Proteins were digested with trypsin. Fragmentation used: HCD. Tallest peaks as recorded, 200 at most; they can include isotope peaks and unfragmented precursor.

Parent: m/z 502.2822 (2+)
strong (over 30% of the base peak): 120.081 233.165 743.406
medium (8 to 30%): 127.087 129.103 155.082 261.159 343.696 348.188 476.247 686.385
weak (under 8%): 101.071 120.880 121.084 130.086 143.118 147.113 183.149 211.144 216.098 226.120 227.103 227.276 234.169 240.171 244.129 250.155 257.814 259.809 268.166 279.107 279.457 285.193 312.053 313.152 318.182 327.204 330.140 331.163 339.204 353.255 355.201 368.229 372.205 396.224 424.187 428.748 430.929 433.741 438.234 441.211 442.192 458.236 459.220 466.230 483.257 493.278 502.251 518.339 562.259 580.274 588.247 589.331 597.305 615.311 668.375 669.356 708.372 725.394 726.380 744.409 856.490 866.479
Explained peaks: 147.113 y1 +K; 348.188 y3 +SN; 476.247 y4 +Q; 589.331 y5 +L; 686.385 y6 +P; 343.696 y6++; 372.205 y7++ +G; 856.490 y8 +I; 428.748 y8++; 261.159 b2 +FI; 318.182 b3 +G; 743.406 b7; 129.103 y1-H2O; 130.086 y1-NH3; 244.129 y2-NH3; 331.163 y3-NH3; 458.236 y4-H2O; 459.220 y4-NH3; 668.375 y6-H2O; 669.356 y6-NH3; 725.394 b7-H2O; 726.380 b7-NH3; 233.165 a2; 493.278 precursor-H2O++; 127.087 int(GP-CO); 155.082 int(GP); 183.149 int(PL-CO); 211.144 int(PL); 216.098 int(QS); 268.166 int(IGP); 330.140 int(QSN); 339.204 int(PLQ); 396.224 int(GPLQ); 101.071 imm Q; 120.081 imm F; 121.084 imm F iso1; 234.169 a2 iso1; 744.409 b7 iso1
Putative peptide: FIGPLQSNK
Est. probability: 0.99
Molecular formula: C46H74N12O13
Precursor mass error: +0.0 ppm
Bond coverage: 8 of 8
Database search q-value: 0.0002
Stretches of unproven order: none